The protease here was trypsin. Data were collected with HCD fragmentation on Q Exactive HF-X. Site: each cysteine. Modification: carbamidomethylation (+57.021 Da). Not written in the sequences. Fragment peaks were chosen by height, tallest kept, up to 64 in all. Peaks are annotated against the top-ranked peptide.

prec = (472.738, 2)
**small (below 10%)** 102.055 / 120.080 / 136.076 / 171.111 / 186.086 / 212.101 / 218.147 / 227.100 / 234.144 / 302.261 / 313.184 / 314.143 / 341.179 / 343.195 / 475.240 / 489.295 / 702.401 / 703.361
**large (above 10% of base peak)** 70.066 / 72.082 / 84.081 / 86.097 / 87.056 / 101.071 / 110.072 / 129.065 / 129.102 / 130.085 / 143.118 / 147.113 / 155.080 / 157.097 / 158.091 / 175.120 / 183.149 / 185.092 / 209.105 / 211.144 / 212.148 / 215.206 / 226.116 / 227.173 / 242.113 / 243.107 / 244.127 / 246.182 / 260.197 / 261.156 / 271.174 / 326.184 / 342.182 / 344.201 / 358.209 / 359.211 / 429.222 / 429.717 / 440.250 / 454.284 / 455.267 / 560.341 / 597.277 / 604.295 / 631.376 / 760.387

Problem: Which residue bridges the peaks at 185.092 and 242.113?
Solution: With a residue mass of 57.021, glycine (G) matches the gap of 57.021.

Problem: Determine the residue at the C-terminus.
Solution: K = lysine.

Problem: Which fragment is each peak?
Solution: 147.113 (y1), 261.156 (y2), 604.295 (y5), 703.361 (y6), 760.387 (y7), 429.222 (y8++), 185.092 (b2), 242.113 (b3), 341.179 (b4), 129.102 (y1-H2O), 130.085 (y1-NH3), 244.127 (y2-NH3), 157.097 (a2), 70.066 (imm P), 72.082 (imm V), 84.081 (imm K-NH3), 87.056 (imm N), 102.055 (imm E)

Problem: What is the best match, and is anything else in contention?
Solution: SPGVEVDNK [99%]

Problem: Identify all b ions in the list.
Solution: b2, b3 and b4.